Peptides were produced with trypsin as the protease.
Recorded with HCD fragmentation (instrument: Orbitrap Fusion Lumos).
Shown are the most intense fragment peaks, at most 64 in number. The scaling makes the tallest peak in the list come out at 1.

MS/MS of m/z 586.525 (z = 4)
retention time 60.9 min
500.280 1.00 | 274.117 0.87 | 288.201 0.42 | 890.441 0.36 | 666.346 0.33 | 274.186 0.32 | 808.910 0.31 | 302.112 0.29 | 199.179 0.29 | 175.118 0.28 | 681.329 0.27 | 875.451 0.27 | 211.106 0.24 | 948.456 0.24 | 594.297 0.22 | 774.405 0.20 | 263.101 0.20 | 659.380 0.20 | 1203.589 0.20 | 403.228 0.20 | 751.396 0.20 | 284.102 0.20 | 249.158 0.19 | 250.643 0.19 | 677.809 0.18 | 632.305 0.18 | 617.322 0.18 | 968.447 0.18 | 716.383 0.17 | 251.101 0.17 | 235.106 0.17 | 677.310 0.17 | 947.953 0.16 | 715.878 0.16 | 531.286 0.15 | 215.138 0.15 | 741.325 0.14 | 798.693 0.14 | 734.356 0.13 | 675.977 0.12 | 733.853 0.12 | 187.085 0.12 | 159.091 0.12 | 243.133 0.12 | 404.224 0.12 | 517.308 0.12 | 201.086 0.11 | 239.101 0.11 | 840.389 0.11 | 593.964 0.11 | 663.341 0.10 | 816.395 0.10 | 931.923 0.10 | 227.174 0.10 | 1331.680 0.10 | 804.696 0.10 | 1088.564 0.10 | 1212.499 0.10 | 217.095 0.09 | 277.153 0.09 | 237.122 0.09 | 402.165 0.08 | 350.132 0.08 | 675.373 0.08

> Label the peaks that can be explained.
W immonium = 159.091, y1+ = 175.118, internal EL-CO = 215.138, internal FD-CO = 235.106, internal EL = 243.133, internal FD = 263.101, a2+ = 274.117, b2-H2O+ = 284.102, y2+ = 288.201, b2+ = 302.112, internal YDA = 350.132, y4+ = 531.286, y15+++ = 593.964, y15+++ isotope = 594.297, y16+++ = 632.305, y5+ = 659.380, y11++ = 666.346, y17+++ = 681.329, y12++ = 715.878, y12++ isotope = 716.383, y13++ = 751.396, y6+ = 774.405, y14++ = 808.910, y7+ = 875.451, y15++ = 890.441, y16++ = 947.953, y16++ isotope = 948.456, y9+ = 1088.564, y10+ = 1203.589, y11+ = 1331.680

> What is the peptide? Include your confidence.
DWFDYDAVKDNVTDKNELR, very strong, 99%

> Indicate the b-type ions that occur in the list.
b2.

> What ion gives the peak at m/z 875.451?
m/z 875.451, ion y7+, the last 7 residues (TDKNELR), charge 1+.